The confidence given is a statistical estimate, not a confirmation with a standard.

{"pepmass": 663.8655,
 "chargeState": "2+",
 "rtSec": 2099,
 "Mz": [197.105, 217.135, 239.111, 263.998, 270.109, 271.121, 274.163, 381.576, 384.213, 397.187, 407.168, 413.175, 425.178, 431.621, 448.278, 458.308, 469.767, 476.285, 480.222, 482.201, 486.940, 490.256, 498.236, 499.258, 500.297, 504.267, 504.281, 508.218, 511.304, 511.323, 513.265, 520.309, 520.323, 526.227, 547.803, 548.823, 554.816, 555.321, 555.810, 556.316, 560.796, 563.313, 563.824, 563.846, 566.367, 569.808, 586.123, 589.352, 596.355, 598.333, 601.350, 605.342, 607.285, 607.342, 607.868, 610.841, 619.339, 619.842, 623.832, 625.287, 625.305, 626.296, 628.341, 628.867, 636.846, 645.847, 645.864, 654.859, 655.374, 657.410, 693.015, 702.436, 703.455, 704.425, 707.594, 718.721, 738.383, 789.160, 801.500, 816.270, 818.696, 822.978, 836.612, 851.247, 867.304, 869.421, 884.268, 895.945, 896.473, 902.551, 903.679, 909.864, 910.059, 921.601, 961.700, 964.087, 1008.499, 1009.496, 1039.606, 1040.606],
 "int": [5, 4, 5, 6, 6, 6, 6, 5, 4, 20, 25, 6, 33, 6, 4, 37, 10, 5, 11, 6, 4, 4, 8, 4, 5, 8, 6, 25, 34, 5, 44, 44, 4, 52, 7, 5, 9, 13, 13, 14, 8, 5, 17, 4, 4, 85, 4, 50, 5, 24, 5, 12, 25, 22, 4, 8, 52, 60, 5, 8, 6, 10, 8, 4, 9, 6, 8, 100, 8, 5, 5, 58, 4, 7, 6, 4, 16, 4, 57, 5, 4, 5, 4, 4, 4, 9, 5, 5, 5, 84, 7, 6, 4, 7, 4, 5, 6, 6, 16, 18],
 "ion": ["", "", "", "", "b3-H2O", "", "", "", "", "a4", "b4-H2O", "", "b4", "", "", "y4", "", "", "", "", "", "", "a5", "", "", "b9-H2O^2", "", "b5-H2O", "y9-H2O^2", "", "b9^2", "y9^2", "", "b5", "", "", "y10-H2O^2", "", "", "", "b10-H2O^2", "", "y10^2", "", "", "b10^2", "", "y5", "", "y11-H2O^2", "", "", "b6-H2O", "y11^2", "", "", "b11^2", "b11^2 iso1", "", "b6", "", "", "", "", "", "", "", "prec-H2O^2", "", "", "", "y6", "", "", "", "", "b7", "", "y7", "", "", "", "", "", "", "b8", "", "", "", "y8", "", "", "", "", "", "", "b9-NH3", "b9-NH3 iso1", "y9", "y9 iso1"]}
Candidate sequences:
- [Acetyl]-ASSHTVLMRLVA (prob. 99%)
Modifications: acetylation on the N-terminus | Error: +2.9 ppm | Share of listed intensity explained: 73% | Cleavages seen: 11 of 11 | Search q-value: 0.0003 | Protein: 3'(2'),5'-bisphosphate nucleotidase 1 (Bpnt1, Q9Z0S1) | Residues: 2-13 | Species: Mus musculus | Observed mass: 1325.716 Da

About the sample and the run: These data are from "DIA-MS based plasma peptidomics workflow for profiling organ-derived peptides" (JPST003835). Sampled organism(s): Mus musculus. The sample: material: hippocampus; extract: endogenous peptide extract. The peptides were analyzed without enzymatic digestion. Measured on timsTOF HT.